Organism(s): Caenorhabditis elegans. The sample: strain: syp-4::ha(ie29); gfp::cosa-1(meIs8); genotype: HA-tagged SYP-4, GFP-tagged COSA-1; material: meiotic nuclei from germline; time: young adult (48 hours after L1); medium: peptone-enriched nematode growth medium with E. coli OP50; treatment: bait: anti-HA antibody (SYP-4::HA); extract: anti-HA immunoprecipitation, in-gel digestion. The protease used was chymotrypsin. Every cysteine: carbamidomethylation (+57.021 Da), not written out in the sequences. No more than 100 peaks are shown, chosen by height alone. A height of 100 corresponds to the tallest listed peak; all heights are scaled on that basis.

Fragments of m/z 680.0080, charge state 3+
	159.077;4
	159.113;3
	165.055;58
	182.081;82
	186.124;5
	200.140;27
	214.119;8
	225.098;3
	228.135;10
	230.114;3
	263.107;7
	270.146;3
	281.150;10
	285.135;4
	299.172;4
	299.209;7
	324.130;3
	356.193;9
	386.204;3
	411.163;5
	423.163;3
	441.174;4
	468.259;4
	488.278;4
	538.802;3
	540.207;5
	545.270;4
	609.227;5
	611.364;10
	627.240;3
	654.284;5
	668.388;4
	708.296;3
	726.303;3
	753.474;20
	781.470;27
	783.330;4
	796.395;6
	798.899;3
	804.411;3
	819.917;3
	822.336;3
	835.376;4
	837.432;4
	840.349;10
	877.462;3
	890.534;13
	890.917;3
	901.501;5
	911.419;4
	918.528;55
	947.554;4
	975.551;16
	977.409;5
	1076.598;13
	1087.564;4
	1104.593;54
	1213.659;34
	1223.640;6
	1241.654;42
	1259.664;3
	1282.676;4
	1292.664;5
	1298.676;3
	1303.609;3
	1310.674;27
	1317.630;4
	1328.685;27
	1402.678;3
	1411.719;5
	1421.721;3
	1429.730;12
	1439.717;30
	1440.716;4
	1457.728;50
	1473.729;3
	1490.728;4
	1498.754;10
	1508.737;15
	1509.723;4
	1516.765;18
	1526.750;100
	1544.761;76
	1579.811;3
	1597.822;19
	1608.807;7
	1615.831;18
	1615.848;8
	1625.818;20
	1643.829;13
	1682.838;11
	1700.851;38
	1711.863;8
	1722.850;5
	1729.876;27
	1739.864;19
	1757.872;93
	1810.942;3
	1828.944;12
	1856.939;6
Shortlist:
1. NLQVRGIHGEHSESVGGVY 99%
Modified residues: none
Precursor error: -0.3 ppm
Intensity explained: 77%
Species: Caenorhabditis elegans
Ion assignments:
| m/z | ion |
|---|---|
| 182.081 | y1 |
| 200.140 | a2 |
| 214.119 | int VGG |
| 225.098 | int HS |
| 228.135 | b2 |
| 281.150 | y2 |
| 324.130 | int HGE |
| 356.193 | b3 |
| 411.163 | int GEHS |
| 441.174 | int HSES |
| 488.278 | b9^2 |
| 611.364 | b5 |
| 668.388 | b6 |
| 753.474 | a7 |
| 781.470 | b7 |
| 890.534 | a8 |
| 901.501 | b8-NH3 |
| 918.528 | b8 |
| 947.554 | a9 |
| 975.551 | b9 |
| 1076.598 | a10 |
| 1087.564 | b10-NH3 |
| 1104.593 | b10 |
| 1213.659 | a11 |
| 1223.640 | b11-H2O |
| 1241.654 | b11 |
| 1310.674 | b12-H2O |
| 1328.685 | b12 |
| 1429.730 | a13 |
| 1439.717 | b13-H2O |
| 1440.716 | b13-H2O isotope |
| 1457.728 | b13 |
| 1516.765 | a14 |
| 1526.750 | b14-H2O |
| 1544.761 | b14 |
| 1615.831 | a15 |
| 1625.818 | b15-H2O |
| 1643.829 | b15 |
| 1682.838 | y16 |
| 1700.851 | b16 |
| 1729.876 | a17 |
| 1739.864 | b17-H2O |
| 1757.872 | b17 |
| 1828.944 | a18 |
| 1856.939 | b18 |